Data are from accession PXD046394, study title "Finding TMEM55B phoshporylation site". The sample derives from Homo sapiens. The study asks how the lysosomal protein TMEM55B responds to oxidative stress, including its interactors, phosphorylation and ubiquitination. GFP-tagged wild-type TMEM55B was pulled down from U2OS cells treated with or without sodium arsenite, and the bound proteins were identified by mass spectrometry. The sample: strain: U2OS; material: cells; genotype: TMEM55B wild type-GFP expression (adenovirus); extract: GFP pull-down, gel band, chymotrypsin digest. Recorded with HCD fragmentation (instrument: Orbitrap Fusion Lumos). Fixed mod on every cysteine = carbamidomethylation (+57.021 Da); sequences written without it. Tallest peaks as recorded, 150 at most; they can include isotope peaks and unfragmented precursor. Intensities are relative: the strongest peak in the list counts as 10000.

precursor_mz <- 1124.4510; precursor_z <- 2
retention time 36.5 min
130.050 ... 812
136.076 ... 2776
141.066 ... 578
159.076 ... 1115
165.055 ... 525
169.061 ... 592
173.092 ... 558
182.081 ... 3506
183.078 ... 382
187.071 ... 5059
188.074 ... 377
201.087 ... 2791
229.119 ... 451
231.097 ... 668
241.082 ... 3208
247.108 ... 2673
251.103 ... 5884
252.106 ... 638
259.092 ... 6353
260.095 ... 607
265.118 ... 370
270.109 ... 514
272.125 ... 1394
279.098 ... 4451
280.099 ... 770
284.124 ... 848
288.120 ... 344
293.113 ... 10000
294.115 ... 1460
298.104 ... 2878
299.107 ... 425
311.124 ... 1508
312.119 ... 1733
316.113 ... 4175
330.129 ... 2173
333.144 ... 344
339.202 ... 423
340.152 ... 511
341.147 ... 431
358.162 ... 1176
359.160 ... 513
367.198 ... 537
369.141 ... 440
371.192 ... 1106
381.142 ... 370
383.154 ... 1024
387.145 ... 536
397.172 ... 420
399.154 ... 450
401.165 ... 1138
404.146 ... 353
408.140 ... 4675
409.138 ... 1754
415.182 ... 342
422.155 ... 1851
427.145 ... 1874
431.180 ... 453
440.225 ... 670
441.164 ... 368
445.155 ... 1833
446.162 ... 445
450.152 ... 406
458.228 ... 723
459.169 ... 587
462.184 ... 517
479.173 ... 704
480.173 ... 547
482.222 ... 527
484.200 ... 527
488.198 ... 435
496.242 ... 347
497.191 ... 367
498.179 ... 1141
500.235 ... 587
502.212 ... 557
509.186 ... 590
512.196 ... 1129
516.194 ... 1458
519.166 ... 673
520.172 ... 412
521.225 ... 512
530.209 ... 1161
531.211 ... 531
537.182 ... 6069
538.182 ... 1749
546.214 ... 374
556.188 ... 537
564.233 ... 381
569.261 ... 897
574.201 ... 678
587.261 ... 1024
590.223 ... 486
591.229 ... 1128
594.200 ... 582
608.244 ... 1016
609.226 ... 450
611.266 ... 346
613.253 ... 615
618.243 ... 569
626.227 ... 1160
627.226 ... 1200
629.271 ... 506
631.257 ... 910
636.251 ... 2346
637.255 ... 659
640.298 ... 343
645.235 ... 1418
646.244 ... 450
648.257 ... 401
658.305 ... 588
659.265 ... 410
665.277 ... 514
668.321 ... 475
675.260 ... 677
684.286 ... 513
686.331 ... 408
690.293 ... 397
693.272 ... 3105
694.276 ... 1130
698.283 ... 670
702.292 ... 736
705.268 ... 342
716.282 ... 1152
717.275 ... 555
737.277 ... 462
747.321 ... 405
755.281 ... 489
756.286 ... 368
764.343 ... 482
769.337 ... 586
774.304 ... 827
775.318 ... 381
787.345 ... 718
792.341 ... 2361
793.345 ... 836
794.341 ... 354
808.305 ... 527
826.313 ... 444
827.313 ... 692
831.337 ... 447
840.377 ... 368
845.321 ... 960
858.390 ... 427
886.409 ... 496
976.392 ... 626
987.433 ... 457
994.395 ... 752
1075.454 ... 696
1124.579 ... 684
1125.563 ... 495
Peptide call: DYEEVGVDSVEAEAEEGEEY (firm, 99%)
Mass error: +0.5 ppm
Backbone bonds with an ion: 12 of 19
From protein: Tubulin alpha-3C chain (TUBA3C, P0DPH7)
Observed mass: 2246.887 Da
Order not fixed by the main ion series: D1-Y2, D8-S9, V10-E13, A14-E15, G17-E18
Identified fragments:
imm(Y): 136.076
y(1): 182.081
a(2): 251.103
a(2) M+1: 252.106
int. GVD: 272.125
b(2): 279.098
b(2) M+1: 280.099
y(2)-H2O: 293.113
y(2)-H2O M+1: 294.115
int. EEG-H2O: 298.104
int. EEG-H2O M+1: 299.107
y(2): 311.124
int. EAE-H2O: 312.119
int. EEG: 316.113
int. EAE: 330.129
int. EEV-H2O: 340.152
int. EEV: 358.162
int. VGVD: 371.192
int. EAEA: 401.165
b(3): 408.140
int. EEVG: 415.182
y(3)-H2O: 422.155
int. DSVE: 431.180
int. EEGE: 445.155
int. EEGE M+1: 446.162
int. EAEE: 459.169
y(4)-H2O: 479.173
y(4): 497.191
a(4): 509.186
int. YEEV: 521.225
b(4): 537.182
b(4) M+1: 538.182
b(5)-H2O: 618.243
y(5): 626.227
b(5): 636.251
b(5) M+1: 637.255
a(6): 665.277
b(6)-H2O: 675.260
b(6): 693.272
b(6) M+1: 694.276
a(7): 764.343
b(7): 792.341
b(7) M+1: 793.345
b(7) M+2: 794.341
y(7)-H2O: 808.305
y(7): 826.313
b(9)-H2O: 976.392
b(9): 994.395
b(10)-H2O: 1075.454